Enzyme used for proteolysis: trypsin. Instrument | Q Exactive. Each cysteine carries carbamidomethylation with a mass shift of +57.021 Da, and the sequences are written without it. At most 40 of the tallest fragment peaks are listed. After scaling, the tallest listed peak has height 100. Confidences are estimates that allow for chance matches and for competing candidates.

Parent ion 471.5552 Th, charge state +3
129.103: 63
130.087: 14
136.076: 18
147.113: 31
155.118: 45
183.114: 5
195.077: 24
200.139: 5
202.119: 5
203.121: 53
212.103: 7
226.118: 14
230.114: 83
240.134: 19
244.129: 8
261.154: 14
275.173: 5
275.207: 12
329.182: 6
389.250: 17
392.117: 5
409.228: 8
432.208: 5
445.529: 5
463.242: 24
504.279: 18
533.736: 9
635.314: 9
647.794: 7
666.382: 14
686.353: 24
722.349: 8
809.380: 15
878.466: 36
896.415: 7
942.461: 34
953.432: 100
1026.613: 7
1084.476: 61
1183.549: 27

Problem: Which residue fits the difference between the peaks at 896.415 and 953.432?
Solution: For a gap of 57.017, the match is glycine (G), with residue mass 57.021.

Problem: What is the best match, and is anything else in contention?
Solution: TQVMGSSSMDKNK
Estimated confidence: 99%
Other possibilities: none found

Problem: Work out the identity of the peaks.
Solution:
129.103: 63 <y1-H2O>
130.087: 14 <y1-NH3>
136.076: 18 <n/a>
147.113: 31 <y1>
155.118: 45 <n/a>
183.114: 5 <n/a>
195.077: 24 <n/a>
200.139: 5 <n/a>
202.119: 5 <a2>
203.121: 53 <n/a>
212.103: 7 <b2-H2O>
226.118: 14 <n/a>
230.114: 83 <b2>
240.134: 19 <n/a>
244.129: 8 <y2-NH3>
261.154: 14 <y2>
275.173: 5 <n/a>
275.207: 12 <n/a>
329.182: 6 <b3>
389.250: 17 <y3>
392.117: 5 <n/a>
409.228: 8 <n/a>
432.208: 5 <n/a>
445.529: 5 <n/a>
463.242: 24 <n/a>
504.279: 18 <y4>
533.736: 9 <y10-H2O 2+>
635.314: 9 <y5>
647.794: 7 <y12-NH3 2+>
666.382: 14 <n/a>
686.353: 24 <n/a>
722.349: 8 <y6>
809.380: 15 <y7>
878.466: 36 <n/a>
896.415: 7 <y8>
942.461: 34 <n/a>
953.432: 100 <y9>
1026.613: 7 <n/a>
1084.476: 61 <y10>
1183.549: 27 <y11>

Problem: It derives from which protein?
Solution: Acyl-CoA synthetase (PF3D7_1238800, Q8I535), residues 522 to 534.

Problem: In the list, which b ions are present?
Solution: b2 and b3.

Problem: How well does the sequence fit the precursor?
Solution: The theoretical value, m/z 471.5551, yields a relative error of +0.2 ppm.

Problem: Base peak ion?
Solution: The ion at m/z 953.432 is y9, corresponding to the last 9 residues (GSSSMDKNK), charge 1+.